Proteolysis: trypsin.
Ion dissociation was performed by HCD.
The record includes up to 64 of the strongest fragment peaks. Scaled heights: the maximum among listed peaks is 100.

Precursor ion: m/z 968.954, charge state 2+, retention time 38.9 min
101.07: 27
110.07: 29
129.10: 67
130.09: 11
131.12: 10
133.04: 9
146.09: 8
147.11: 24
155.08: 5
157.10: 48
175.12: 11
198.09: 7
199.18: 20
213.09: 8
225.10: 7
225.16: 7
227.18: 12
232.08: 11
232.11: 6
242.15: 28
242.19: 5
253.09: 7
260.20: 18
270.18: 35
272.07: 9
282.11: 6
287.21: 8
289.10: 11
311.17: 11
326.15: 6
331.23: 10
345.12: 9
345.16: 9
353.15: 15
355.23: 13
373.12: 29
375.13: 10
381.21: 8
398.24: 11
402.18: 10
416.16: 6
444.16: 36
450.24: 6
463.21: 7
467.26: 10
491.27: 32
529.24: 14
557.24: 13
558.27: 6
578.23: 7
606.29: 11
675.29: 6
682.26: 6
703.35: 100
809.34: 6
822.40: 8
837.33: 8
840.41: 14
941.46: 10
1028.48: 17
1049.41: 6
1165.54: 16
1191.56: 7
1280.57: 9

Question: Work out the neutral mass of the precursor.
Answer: 1935.893 Da, calculated as (m/z − 1.00728) × 2.

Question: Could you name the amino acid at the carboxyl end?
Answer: It is lysine (K).

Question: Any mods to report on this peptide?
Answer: Yes, the following: carbamylation on the N-terminus, carbamidomethylation on C4 and carbamidomethylation on C13.

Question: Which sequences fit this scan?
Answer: [Carbamyl]-LLQC[Carbamidomethyl]VDHSTHPDC[Carbamidomethyl]ALK
Match confidence: near certain, 99%
Could also be: none found

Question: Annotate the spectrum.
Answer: 101.07 = immonium Q; 110.07 = immonium H; 129.10 = a1; 130.09 = y1-17; 133.04 = immonium C(cam); 147.11 = y1; 157.10 = b1; 213.09 = int PD; 225.10 = int HS; 232.08 = int C[Carbamidomethyl]A; 242.15 = int LQ; 242.19 = a2; 253.09 = int DH; 260.20 = y2; 270.18 = b2; 289.10 = int QC[Carbamidomethyl]; 326.15 = int HST; 331.23 = y3; 345.16 = int C[Carbamidomethyl]AL; 373.12 = int PDC[Carbamidomethyl]; 375.13 = int C[Carbamidomethyl]VD; 381.21 = b3-17; 398.24 = b3; 402.18 = int LQC[Carbamidomethyl]; 444.16 = int PDC[Carbamidomethyl]A; 463.21 = int HSTH; 491.27 = y4; 557.24 = int PDC[Carbamidomethyl]AL; 558.27 = b4; 606.29 = y5; 703.35 = y6; 822.40 = y7-18; 840.41 = y7; 941.46 = y8; 1028.48 = y9; 1165.54 = y10; 1280.57 = y11

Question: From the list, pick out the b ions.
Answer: b1, b2, b3 and b4.

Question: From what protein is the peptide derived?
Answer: ADP-ribosyl cyclase/cyclic ADP-ribose hydrolase 2 (BST1, Q10588), residues 268 to 283.

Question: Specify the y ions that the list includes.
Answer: y1, y2, y3, y4, y5, y6, y7, y8, y9, y10 and y11.

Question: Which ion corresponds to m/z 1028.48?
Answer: What appears at m/z 1028.48 is y9, namely the last 9 residues (STHPDCALK), charge 1+.